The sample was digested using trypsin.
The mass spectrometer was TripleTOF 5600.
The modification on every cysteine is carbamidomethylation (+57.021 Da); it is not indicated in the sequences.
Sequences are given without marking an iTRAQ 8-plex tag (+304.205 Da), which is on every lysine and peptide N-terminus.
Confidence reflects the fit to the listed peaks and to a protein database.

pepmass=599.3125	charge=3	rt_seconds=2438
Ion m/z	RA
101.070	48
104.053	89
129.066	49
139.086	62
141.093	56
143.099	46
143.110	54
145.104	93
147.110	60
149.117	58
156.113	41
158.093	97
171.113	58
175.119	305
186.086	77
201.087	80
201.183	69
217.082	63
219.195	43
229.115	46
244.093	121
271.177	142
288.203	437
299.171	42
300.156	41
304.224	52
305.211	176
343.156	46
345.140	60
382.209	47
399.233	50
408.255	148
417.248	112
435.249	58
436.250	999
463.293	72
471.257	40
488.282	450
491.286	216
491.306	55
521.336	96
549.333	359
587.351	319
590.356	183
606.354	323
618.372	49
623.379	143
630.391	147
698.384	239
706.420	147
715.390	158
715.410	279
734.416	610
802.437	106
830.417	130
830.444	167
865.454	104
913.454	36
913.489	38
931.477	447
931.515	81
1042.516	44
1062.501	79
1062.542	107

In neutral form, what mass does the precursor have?
The value is 1794.916 Da, the product of (m/z − 1.00728) and 3.

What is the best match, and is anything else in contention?
1. WVFQEGDTIQLR | 0.99

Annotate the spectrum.
y1 175.119, y2 288.203, y5 630.391, y7 802.437, y8 931.477, b1 491.286, b2 590.356, y1-NH3 158.093, y2-NH3 271.177, y3-NH3 399.233, y8-H2O 913.454, y9-NH3 1042.516, a1 463.293, Q immonium 101.070, intact tag 305.211

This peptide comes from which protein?
Low affinity immunoglobulin gamma Fc region receptor III-A (FCGR3A, Q9N2I5), residues 116 to 127 (other genes whose proteins hold it: 3).

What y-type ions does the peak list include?
y1, y2, y5, y7 and y8.